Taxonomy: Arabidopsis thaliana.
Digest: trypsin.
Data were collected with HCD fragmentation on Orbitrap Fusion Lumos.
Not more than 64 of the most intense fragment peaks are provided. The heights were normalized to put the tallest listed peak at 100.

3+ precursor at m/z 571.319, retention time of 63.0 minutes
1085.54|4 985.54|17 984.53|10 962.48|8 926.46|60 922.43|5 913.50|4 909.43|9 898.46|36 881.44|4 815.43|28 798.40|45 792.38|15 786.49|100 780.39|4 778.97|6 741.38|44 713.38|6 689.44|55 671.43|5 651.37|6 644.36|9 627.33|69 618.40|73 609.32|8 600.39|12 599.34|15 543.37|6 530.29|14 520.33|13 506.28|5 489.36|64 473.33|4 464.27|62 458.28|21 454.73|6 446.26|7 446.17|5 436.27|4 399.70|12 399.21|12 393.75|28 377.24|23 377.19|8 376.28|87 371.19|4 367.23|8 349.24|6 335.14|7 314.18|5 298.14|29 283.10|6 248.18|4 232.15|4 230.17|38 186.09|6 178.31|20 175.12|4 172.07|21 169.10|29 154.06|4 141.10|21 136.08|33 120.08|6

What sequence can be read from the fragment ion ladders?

The precursor at m/z 571.319 with charge 3+ has a neutral mass of 1710.935 Da.

y ions read from the C-terminal end; the starting point is water plus a proton (19.018):
y1 376.28: +357.26 = K(+229.16)
y2 489.36: +113.08 = L/I
y3 618.40: +129.04 = E
y4 689.44: +71.04 = A
y5 786.49: +97.05 = P
From the final y ion to the whole peptide (MH+): 925.45 = a stretch of undetermined residues

Here is the b series, read from the N-terminus and starting from a proton (1.007):
b1 377.24: +376.23 = F with the terminal +229.16
b2 464.27: +87.03 = S
b3 627.33: +163.06 = Y
b4 741.38: +114.05 = N
b5 798.40: +57.02 = G
b6 926.46: +128.06 = Q

With a calculated mass of 1710.935 Da, [+229.1629]-FSYNGQPAEIK[+229.1629] is the matched peptide. The masses do not tell L from I, so that choice is not read from the ladders.

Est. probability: 0.99
Fragment annotation:
ion	m/z
y5	786.49
y1	376.28
y3	618.40
b3	627.33
y2	489.36
b2	464.27
b6	926.46
y4	689.44
b5	798.40
b4	741.38
whole tag	230.17
a6	898.46
imm Y	136.08
int. PA	169.10
int. PAE	298.14
y5²⁺	393.75
b1	377.24
int. PA-CO	141.10
int. NG	172.07
a3	599.34
y3-H2O	600.39
b6-NH3	909.43
b3-H2O	609.32
b2-H2O	446.26
int. YNG	335.14
a1	349.24
imm F	120.08
int. GQ	186.09
a4	713.38
y4-H2O	671.43
a2	436.27
b5-H2O	780.39